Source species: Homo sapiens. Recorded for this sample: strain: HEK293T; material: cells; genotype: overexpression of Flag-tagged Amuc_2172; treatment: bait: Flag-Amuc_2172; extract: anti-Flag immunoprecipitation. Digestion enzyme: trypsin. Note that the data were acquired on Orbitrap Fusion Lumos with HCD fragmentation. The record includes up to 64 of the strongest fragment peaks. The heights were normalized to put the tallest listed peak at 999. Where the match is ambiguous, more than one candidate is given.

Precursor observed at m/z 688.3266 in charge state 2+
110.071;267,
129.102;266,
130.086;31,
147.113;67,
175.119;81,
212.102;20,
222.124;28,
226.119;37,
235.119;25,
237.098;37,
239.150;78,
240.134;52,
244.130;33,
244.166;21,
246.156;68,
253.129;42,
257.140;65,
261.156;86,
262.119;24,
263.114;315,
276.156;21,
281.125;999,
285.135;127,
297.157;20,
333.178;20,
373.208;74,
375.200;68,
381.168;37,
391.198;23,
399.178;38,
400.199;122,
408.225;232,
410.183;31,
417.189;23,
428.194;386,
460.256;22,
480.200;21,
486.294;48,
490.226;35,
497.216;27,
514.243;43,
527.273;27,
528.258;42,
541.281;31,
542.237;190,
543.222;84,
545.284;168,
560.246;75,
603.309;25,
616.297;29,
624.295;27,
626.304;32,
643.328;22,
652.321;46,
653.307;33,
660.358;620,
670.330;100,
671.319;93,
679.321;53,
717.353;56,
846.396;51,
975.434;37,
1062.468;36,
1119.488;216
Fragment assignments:
y1 +R: 175.119
y2 +A: 246.156
y3 +E: 375.200
y4 +D: 490.226
y5 +L: 603.309
y6 +N: 717.353
y7 +E: 846.396
y8 +E: 975.434
y9 +S: 1062.468
y10 +G: 1119.488
y10++: 560.246
y11++ +K: 624.295
b2-H2O: 239.150
b2-NH3: 240.134
b3-NH3: 297.157
precursor-H2O++: 679.321
Possible identities:
#1 QKGSEENLDEAR (prob. 99%)
Formula: C54H90N18O24; Error: +0.8 ppm; Share of listed intensity explained: 16%; Bonds covered: 11 of 11; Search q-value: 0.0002; Protein match: Alpha-adducin (ADD1, P35611); Position in protein: 583-594; Organism: Homo sapiens